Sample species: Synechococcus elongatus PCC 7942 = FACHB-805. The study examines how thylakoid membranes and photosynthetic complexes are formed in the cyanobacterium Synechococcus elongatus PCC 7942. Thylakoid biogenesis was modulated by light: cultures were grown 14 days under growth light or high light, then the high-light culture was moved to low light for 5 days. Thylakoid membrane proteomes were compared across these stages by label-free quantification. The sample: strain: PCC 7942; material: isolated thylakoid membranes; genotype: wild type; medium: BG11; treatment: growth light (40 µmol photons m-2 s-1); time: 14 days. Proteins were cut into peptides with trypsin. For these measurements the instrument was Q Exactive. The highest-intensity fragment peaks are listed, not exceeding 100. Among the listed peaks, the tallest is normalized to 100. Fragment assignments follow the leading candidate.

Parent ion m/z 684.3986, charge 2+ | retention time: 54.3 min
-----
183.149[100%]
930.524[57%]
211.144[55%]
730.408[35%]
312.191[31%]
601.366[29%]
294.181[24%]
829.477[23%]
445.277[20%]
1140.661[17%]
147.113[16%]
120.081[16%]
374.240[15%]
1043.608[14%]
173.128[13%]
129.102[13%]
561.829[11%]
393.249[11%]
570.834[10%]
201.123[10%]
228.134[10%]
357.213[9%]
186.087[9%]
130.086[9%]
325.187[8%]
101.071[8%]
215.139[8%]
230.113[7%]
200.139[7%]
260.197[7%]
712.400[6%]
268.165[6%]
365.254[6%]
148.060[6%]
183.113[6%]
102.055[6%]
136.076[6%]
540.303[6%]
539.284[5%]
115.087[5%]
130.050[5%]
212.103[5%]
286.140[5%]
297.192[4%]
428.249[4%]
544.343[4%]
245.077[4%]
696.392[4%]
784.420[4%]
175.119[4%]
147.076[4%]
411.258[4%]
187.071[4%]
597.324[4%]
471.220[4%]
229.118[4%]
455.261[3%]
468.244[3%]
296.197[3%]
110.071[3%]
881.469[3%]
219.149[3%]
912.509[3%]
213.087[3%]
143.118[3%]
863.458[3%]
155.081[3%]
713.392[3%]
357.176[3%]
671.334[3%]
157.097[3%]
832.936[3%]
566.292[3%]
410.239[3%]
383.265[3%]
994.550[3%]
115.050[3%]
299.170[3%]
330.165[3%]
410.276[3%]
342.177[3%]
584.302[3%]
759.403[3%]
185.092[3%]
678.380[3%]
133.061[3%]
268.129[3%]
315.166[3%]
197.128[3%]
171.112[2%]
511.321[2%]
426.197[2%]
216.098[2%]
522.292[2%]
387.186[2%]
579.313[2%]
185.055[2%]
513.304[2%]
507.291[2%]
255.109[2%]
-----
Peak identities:
147.113: y1 +K
260.197: y2 +I
374.240: y3 +N
445.277: y4 +A
544.343: y5 +V
601.366: y6 +G
730.408: y7 +E
829.477: y8 +V
930.524: y9 +T
1043.608: y10 +L
1140.661: y11 +P
570.834: y11^2+
115.050: b2 +GG
228.134: b3 +I
325.187: b4 +P
994.550: b11
129.102: y1-H2O
130.086: y1-NH3
357.213: y3-NH3
428.249: y4-NH3
712.400: y7-H2O
912.509: y9-H2O
513.304: y10-H2O^2+
561.829: y11-H2O^2+
200.139: a3
297.192: a4
268.129: int. VEG-H2O
268.165: int. GIP
286.140: int. VEG
294.181: int. PLT-H2O
299.170: int. ANI
312.191: int. PLT
330.165: int. TVE
342.177: int. GVAN
357.176: int. EGVA
387.186: int. TVEG
411.258: int. PLTV
540.303: int. PLTVE
597.324: int. PLTVEG
102.055: Imm-E
Candidate: GGIPLTVEGVANIK, confident, 99%
Mods: none; Chemical formula: C61H106N16O19; Matched intensity: 52%; Bond coverage: 12 of 13; Protein's organism: Synechococcus elongatus; Observed mass: 1366.783 Da